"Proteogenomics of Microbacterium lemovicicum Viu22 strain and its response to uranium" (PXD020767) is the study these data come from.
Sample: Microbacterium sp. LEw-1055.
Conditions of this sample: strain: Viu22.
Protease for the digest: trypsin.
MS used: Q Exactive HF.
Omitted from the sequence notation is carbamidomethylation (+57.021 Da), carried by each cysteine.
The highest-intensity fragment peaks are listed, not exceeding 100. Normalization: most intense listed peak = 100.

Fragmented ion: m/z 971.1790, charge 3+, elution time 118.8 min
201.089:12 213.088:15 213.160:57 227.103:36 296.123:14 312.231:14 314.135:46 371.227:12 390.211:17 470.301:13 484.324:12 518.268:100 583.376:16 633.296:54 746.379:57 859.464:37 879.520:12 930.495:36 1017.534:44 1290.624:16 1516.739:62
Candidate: IVVTGIGATSPIGGTAPESWSALLDGASGAR
Estimated probability: 90%
Modifications: none | Molecular formula: C127H207N35O43 | Matched intensity: 90% | Bond coverage: 12 of 30 | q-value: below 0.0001 | Observed mass: 2910.515 Da
Labelled peaks: y4 (390.211), y6 (518.268), y7 (633.296), y8 (746.379), y9 (859.464), y10 (930.495), y11 (1017.534), y15 (1516.739), b2 (213.160), b3 (312.231), b5 (470.301), b6 (583.376), PE internal (227.103), PES-H2O internal (296.123), PES internal (314.135), VTGI internal (371.227)